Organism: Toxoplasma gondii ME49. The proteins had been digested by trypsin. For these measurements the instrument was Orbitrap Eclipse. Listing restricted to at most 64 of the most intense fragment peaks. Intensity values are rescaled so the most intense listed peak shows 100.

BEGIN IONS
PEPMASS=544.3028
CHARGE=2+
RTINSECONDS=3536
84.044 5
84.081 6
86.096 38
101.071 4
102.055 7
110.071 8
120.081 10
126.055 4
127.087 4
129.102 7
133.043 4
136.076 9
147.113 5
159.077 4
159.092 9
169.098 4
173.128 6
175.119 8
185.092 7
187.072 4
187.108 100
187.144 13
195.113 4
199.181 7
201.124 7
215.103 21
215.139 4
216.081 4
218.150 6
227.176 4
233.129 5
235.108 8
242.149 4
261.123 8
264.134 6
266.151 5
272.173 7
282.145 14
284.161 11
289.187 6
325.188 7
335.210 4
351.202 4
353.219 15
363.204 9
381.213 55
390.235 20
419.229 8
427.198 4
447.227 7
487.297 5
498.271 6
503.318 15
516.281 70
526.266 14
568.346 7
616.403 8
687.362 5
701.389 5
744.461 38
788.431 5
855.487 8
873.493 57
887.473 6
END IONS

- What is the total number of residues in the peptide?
  It has 11 residues.

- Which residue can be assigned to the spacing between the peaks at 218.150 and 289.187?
  The spacing of 71.037 matches alanine (A), whose residue mass is 71.037.

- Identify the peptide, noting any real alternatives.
  - DVEGALITAAK (high, 99%)

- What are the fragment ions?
  84.044 imm E-H2O, 84.081 imm K-NH3, 86.096 imm L/I, 102.055 imm E, 129.102 y1-H2O+, 147.113 y1+, 159.077 int. EG-CO, 187.072 int. EG, 187.108 a2+, 187.144 int. IT-CO, 199.181 int. LI-CO, 201.124 y2-NH3+, 215.103 b2+, 215.139 int. IT, 218.150 y2+, 227.176 int. LI, 242.149 int. GAL, 289.187 y3+, 390.235 y4+, 503.318 y5+, 616.403 y6+, 744.461 y8+, 855.487 y9-H2O+

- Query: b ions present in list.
  b2.

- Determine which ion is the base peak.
  The peak at m/z 187.108 comes from a2+, that is, the first 2 residues (DV), charge 1+, minus CO.